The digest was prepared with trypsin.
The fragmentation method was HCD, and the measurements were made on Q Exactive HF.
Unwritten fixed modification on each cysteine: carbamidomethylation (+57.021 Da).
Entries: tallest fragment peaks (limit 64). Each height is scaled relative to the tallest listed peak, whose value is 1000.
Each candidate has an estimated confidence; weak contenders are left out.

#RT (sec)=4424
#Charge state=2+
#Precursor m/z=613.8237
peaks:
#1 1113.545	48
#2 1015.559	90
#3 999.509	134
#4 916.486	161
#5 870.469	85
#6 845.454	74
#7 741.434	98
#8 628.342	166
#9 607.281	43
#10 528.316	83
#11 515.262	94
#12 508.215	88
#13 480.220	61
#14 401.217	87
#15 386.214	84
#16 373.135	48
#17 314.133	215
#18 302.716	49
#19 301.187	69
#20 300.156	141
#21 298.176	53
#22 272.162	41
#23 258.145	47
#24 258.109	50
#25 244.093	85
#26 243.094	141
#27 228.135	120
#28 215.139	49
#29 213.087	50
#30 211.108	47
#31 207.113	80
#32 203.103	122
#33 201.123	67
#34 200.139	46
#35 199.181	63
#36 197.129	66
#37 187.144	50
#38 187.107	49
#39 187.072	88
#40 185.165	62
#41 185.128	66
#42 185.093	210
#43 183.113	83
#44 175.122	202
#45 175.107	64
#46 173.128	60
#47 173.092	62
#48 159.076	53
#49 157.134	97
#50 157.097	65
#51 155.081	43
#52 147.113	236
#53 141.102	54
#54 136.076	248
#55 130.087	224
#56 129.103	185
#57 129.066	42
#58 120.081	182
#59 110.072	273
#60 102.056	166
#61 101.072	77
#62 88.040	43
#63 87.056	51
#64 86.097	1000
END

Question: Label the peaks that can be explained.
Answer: 175.122 is y1; 401.217 is y3; 515.262 is y4; 628.342 is y5; 741.434 is y6; 870.469 is y7; 999.509 is y8; 1113.545 is y9; 228.135 is b2; 211.108 is b2-NH3; 200.139 is a2; 373.135 is NEE internal; 86.097 is Imm-L/I; 87.056 is Imm-N; 102.056 is Imm-E

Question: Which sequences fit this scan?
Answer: {"INEEIINPER": "very high"}

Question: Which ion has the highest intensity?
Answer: m/z 86.097 is assigned as Imm-L/I, that is, the immonium ion of leucine or isoleucine.

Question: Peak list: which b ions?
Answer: b2.

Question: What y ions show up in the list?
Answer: y1, y3, y4, y5, y6, y7, y8 and y9.